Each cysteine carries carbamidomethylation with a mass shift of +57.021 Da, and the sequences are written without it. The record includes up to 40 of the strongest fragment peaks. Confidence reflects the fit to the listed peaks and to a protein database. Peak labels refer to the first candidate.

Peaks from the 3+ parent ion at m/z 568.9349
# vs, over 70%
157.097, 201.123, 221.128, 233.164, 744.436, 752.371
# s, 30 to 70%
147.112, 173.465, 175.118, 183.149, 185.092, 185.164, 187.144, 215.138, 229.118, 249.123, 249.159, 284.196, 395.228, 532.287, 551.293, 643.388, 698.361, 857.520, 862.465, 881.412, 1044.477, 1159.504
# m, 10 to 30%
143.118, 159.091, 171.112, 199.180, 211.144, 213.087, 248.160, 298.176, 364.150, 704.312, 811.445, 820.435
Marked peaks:
y1	147.112
y2	248.160
y3	395.228
y4	532.287
y6	752.371
y7	881.412
y8	1044.477
y9	1159.504
y11 2+	704.312
b2	185.092
b3	298.176
a2	157.097
internal TFD	364.150
Best hit: SPLTFDYEGYHFTK [almost certain]
PTMs: none
Elemental formula: C81H109N17O24
Matched intensity: 32%
Stretches of unproven order: S1-P2, T4-F5, G9-Y10

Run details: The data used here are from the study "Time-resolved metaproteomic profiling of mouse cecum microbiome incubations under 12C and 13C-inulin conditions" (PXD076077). Cleavage enzyme: trypsin. For these measurements the instrument was Orbitrap Fusion and fragmentation was done by HCD.